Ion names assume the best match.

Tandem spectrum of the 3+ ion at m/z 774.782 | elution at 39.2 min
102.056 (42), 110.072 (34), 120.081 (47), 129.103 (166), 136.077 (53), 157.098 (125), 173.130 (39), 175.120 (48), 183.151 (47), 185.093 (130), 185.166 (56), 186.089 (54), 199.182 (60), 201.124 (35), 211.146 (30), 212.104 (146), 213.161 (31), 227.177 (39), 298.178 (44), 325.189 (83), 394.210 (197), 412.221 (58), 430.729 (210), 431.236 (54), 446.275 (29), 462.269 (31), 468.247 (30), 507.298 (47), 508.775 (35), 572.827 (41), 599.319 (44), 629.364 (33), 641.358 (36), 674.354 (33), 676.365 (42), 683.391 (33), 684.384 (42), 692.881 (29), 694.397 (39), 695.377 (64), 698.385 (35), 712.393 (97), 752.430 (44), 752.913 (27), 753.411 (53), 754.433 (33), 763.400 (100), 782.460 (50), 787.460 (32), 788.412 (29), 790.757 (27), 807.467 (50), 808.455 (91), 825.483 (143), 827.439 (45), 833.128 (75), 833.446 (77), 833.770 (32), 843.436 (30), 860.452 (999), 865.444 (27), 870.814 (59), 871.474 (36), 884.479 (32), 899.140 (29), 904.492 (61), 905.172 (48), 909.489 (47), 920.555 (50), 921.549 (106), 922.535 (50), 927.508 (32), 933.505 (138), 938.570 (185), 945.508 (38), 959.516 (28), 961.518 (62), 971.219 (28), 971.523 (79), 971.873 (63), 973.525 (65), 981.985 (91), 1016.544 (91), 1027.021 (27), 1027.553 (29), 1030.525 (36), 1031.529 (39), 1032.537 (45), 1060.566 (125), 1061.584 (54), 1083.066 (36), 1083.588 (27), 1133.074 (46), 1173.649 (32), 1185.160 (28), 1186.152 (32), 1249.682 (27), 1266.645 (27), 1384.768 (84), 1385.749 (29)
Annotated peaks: 102.056 -> immonium E, 157.098 -> int PS-CO, 173.130 -> int LS-CO, 175.120 -> y1, 183.151 -> int IP-CO, 185.093 -> int PS, 186.089 -> int AN, 199.182 -> a2, 201.124 -> int LS, 211.146 -> int IP, 212.104 -> int PN, 227.177 -> b2, 298.178 -> int SIP, 325.189 -> int IPN, 412.221 -> int PNLS, 430.729 -> y8++, 446.275 -> y4, 676.365 -> y6, 692.881 -> y13++, 694.397 -> b7-H2O, 695.377 -> b7-NH3, 712.393 -> b7, 763.400 -> y7, 807.467 -> b8-H2O, 808.455 -> b8-NH3, 825.483 -> b8, 843.436 -> y8-NH3, 860.452 -> y8, 920.555 -> b9-H2O, 921.549 -> b9-NH3, 938.570 -> b9, 973.525 -> y9, 1060.566 -> y10, 1173.649 -> y11, 1384.768 -> y13
First choice: ILAANTQLIPNLSIPSTETGIR (prob. 0.90)
Calculated monoisotopic mass: 2321.2955 Da; Protein: DNA integrity scanning protein DisA (disA, A0A1M6MKQ6); Residues: 80-101; Residues the ladder does not order: A3-Q7, P10-N11, T17-E18, T19-I21

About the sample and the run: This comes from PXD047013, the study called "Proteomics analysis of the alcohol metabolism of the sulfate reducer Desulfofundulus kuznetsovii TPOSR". Source organism: Desulfofundulus sp. TPOSR. Conditions of this sample: strain: TPOSR (DSM 110707); genome: GCF_011393055.1; material: cells; treatment: lactate (20 mM) as electron donor; time: mid-exponential phase. Digested with trypsin. Recorded with HCD fragmentation (instrument: Orbitrap Exploris 480).